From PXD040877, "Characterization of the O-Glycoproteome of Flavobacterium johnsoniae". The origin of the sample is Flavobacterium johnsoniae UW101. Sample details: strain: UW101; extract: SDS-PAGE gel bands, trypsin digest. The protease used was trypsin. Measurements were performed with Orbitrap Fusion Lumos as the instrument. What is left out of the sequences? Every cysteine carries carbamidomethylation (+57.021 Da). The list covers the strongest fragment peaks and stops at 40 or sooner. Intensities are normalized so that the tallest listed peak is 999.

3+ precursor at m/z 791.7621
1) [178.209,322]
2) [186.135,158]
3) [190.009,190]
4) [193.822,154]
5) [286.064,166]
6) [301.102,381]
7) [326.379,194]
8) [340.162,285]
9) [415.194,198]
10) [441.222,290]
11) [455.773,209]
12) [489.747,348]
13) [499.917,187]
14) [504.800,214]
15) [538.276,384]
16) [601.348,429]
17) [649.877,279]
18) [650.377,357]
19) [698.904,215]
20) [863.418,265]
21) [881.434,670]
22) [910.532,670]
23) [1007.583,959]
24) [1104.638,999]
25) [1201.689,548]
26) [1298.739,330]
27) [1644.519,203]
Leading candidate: [Acetyl]-EEIKPNQPPPPPPPPKVDQVK
Reliability: low
Close rivals: none
Observed mass: 2372.264 Da
Peak labels:
b2: 301.102
PNQ internal: 340.162
b7++: 441.222
y8++: 455.773
b8++: 489.747
b9++: 538.276
y11++: 601.348
y12++: 649.877
y12++ 13C: 650.377
b7-H2O: 863.418
b7: 881.434
y8: 910.532
y9: 1007.583
y10: 1104.638
y11: 1201.689
y12: 1298.739